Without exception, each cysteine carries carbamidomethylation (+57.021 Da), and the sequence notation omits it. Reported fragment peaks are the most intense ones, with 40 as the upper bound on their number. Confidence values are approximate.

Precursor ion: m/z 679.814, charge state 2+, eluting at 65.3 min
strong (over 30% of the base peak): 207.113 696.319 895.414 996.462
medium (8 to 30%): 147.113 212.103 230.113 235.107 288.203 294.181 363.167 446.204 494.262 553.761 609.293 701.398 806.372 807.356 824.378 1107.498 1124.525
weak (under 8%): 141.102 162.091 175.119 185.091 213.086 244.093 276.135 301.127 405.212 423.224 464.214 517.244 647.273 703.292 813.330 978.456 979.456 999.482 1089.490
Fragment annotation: 147.113 is y1 | 207.113 is a2 | 212.103 is int QT-18 | 230.113 is int QT | 235.107 is b2 | 276.135 is int FQ | 294.181 is y2 | 363.167 is b3 | 405.212 is y3-18 | 423.224 is y3 | 446.204 is b4-18 | 464.214 is b4 | 494.262 is y4 | 517.244 is b5-18 | 553.761 is y10-18^2 | 609.293 is y5 | 696.319 is y6 | 806.372 is y7-18 | 807.356 is y7-17 | 824.378 is y7 | 895.414 is y8 | 978.456 is y9-18 | 979.456 is y9-18 M+1 | 996.462 is y9 | 1107.498 is y10-17 | 1124.525 is y10
Interpretation: SFQTAQSDAEFK
Certainty: 99%
Lower-ranked matches: n/a
Elemental formula: C59H87N15O22 | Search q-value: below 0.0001 | From protein: MCP methyl chemotaxis protein (mcp, Q6MKA4) | Taxon: Bdellovibrio bacteriovorus | Measured neutral mass: 1357.613 Da

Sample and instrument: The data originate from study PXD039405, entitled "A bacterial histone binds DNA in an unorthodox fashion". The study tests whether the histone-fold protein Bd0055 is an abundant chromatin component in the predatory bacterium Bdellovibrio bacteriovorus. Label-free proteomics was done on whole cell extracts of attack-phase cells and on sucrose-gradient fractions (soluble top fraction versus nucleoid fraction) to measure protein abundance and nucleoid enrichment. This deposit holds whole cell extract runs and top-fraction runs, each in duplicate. Sample details: organism: Bdellovibrio bacteriovorus; material: cells; extract: whole cell extract; method: Q Exactive, HCD, 120 min gradient. Protease used: trypsin. Fragmentation: HCD.